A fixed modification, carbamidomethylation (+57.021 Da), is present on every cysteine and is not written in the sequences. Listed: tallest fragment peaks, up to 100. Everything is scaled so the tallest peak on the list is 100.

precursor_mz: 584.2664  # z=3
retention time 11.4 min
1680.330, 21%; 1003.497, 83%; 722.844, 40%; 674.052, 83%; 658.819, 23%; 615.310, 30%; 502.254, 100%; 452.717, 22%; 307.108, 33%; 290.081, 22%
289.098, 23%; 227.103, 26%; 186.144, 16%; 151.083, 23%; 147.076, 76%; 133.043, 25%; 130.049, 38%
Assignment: CKTSDGRVVPESQCQ
P(correct): 90%
Formula: C68H115N23O27S2
Monoisotopic mass: 1749.7774 Da
Precursor mass error: -0.0 ppm
Share of listed intensity explained: 79%
Cleavages seen: 6 of 14
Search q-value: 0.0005
From protein: ADAMTS-like protein 2 (Adamtsl2, Q7TSK7)
Location: 770-784
Species: Mus musculus
Observed mass: 1749.777 Da
Stretches of unproven order: C1-V8, P10-E11
Fragment annotation:
y1-NH3 130.049
a1 133.043
y1 147.076
internal-PE 227.103
y2-H2O 289.098
y2-NH3 290.081
y2 307.108
b8^2 452.717
b9^2 502.254
b11^2 615.310
b12^2 658.819
b13^2 722.844
b9 1003.497

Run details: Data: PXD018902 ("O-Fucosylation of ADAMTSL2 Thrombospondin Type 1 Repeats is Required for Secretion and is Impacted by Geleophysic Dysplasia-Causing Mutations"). The sample was prepared from Mus musculus. Conditions of this sample: strain: HEK293T (expression host); material: purified recombinant ADAMTSL2-Myc-6xHis protein. Proteolysis was carried out with chymotrypsin. Spectra were recorded on Q Exactive using HCD fragmentation.